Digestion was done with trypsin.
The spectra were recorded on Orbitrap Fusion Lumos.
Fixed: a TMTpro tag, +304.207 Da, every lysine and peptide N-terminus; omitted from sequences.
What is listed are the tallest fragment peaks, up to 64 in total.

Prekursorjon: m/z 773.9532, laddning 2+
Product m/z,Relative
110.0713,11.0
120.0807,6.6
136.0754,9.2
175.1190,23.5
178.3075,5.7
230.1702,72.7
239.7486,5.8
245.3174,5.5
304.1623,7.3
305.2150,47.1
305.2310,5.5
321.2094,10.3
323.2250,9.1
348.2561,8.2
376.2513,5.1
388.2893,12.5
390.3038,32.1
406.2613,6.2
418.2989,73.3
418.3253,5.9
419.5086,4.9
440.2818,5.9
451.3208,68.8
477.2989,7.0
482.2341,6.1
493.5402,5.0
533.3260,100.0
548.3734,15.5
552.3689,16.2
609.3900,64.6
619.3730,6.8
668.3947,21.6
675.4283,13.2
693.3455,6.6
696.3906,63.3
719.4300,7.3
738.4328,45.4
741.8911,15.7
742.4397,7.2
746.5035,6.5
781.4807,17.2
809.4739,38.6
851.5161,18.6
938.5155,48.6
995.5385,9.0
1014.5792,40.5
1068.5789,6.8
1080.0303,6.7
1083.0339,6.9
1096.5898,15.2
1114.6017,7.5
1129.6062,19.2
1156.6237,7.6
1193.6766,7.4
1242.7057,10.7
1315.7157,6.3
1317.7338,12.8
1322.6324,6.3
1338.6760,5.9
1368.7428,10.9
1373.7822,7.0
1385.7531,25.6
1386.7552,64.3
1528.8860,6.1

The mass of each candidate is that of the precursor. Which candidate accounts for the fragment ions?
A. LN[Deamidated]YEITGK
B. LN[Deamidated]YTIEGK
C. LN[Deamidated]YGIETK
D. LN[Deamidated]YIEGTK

D, that is, LN[Deamidated]YIEGTK. Matches among the b and y ions: 10 for A, 8 for B, 10 for C and 14 for D.

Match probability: 0.99
Identified fragments: 451.3208 = y1; 552.3689 = y2; 609.3900 = y3; 738.4328 = y4; 851.5161 = y5; 1014.5792 = y6; 1129.6062 = y7; 418.2989 = b1; 533.3260 = b2; 696.3906 = b3; 809.4739 = b4; 938.5155 = b5; 995.5385 = b6; 1096.5898 = b7; 390.3038 = a1; 668.3947 = a3; 781.4807 = a4; 136.0754 = immonium Y; 305.2150 = tag ion